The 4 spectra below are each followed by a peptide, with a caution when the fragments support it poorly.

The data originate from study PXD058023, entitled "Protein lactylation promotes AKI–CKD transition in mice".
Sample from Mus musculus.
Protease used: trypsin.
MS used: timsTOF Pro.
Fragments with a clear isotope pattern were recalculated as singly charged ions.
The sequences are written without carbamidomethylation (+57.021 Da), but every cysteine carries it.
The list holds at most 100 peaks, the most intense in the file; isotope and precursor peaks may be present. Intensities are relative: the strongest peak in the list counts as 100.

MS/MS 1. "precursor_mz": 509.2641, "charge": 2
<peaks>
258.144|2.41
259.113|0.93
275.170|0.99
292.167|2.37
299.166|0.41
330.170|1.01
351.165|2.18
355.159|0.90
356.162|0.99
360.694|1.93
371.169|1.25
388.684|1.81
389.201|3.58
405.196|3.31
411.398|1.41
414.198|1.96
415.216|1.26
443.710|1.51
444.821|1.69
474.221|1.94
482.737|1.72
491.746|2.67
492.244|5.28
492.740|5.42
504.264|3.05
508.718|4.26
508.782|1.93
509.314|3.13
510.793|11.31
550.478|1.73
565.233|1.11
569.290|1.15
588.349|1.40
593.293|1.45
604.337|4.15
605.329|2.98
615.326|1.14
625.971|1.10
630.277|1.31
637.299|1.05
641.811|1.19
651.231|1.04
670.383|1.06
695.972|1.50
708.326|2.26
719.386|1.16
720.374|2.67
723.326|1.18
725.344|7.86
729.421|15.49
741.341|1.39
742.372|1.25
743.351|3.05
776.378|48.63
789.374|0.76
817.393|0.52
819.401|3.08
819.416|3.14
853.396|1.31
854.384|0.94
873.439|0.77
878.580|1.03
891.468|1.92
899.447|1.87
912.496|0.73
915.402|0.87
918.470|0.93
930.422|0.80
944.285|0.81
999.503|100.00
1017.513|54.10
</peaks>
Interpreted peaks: 275.170: y2+, 604.337: y4+, 776.378: y6+, 299.166: b3+, 414.198: b4+, 743.351: b6+, 258.144: y2-NH3+, 725.344: b6-H2O+, 853.396: b7-H2O+, 854.384: b7-NH3+
Rank 1: QIGDK[+86.0368]DQK
Match probability: 0.35
Alternative assignments: anything else [0.65]

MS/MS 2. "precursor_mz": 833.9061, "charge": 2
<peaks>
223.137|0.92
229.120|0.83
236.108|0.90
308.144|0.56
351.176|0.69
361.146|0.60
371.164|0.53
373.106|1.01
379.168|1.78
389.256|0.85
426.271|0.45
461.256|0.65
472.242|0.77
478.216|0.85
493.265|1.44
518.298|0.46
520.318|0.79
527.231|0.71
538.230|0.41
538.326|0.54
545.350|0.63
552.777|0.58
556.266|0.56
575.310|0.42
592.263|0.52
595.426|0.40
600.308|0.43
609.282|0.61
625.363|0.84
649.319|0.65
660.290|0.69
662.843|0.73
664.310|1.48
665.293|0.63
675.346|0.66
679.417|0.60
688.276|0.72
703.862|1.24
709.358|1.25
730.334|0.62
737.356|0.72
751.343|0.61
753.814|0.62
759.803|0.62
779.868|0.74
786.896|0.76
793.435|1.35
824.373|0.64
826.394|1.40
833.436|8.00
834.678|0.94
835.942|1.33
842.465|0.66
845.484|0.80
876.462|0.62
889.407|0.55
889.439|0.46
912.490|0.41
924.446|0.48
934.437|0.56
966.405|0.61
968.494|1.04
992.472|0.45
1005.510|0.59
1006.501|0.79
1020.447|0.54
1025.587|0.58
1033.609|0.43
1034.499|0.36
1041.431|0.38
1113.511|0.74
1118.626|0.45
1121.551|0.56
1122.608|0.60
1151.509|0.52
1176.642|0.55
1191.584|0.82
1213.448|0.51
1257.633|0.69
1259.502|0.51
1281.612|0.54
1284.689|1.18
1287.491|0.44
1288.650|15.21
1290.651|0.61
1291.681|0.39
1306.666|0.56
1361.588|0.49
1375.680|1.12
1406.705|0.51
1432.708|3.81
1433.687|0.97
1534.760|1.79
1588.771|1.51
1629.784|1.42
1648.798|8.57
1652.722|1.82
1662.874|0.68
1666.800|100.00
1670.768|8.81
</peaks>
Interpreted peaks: 389.256: y3+, 845.484: y6+, 1005.510: y7+, 1191.584: y8+, 1288.650: y9+, 1375.680: y10+, 1432.708: y11+, 379.168: b4+, 361.146: b4-H2O+, 1666.800: precursor+
Rank 1: AYGSPWCNK[+86.0368]QITR
Match probability: 0.40
Alternative assignments: anything else [0.60]

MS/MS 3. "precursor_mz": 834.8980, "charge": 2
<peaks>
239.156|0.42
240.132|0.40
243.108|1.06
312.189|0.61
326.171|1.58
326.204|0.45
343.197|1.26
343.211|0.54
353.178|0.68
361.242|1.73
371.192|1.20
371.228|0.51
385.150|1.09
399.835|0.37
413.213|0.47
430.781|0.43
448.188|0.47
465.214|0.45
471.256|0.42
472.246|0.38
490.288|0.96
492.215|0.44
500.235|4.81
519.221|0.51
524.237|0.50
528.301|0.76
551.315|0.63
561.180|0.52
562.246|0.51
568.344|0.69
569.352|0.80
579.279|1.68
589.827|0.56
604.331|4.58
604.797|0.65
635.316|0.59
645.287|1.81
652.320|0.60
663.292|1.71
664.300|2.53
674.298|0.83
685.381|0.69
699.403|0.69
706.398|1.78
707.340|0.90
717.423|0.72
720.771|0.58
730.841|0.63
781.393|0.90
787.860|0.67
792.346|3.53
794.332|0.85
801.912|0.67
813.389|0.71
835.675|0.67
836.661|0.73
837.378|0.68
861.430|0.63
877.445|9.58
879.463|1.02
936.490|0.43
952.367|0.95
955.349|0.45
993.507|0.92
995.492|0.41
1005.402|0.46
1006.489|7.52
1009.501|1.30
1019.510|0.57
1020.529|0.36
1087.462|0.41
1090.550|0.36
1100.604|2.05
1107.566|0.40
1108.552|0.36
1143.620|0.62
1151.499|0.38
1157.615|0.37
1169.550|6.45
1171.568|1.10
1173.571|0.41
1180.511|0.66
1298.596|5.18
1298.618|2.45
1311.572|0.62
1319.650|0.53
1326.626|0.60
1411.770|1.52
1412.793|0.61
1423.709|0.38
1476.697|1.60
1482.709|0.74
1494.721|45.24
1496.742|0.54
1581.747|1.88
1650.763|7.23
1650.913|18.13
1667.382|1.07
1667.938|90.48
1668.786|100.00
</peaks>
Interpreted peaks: 361.242: y2+, 490.288: y3+, 604.331: y4+, 877.445: y6+, 1006.489: y7+, 1169.550: y8+, 1298.596: y9+, 1494.721: y11+, 1581.747: y12+, 371.192: b4+, 500.235: b5+, 663.292: b6+, 792.346: b7+, 952.367: b8+, 699.403: y5-H2O+, 1476.697: y11-H2O+, 353.178: b4-H2O+, 645.287: b6-H2O+, 343.197: a4+, 1668.786: precursor+, 326.171: int(PVE)
Rank 1: SSPVEYECINEK[+86.0368]K
Match probability: 0.90
Order not shown by the fragments: P3-V4, K12-K13

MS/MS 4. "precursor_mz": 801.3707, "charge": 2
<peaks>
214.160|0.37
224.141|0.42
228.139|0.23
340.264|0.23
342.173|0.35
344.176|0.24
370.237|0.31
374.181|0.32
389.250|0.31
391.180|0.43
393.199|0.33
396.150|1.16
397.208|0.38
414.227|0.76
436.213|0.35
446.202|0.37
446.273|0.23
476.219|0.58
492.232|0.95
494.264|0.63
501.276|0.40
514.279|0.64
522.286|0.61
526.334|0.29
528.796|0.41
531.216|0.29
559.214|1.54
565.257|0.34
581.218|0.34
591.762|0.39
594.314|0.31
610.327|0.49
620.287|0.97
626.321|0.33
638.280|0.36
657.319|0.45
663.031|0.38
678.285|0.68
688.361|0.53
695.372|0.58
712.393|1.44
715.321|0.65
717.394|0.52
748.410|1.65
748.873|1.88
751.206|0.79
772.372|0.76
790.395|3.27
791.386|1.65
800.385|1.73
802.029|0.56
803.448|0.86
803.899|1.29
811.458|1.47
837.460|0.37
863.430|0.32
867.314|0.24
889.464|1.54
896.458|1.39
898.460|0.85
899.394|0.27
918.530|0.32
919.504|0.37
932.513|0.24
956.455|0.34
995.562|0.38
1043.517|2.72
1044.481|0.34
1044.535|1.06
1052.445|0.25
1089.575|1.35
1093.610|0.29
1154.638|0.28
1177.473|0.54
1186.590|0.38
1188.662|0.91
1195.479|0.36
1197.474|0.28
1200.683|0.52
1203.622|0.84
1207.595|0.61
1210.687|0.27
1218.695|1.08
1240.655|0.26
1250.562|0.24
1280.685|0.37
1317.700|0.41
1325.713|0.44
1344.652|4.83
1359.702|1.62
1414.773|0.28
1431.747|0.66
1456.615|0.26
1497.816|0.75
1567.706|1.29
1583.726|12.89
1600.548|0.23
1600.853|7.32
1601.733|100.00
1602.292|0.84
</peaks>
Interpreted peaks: 522.286: y4+, 896.458: y6+, 1043.517: y7+, 396.150: b3+, 559.214: b4+, 1195.479: b8+, 1177.473: b8-H2O+, 531.216: a4+, 1601.733: precursor+
Rank 1: EEHYFCK[+86.0368]DFIK
Match probability: 0.25
Alternative assignments: EEHYFCKDFIK[+86.0368] [0.15]; anything else [0.60]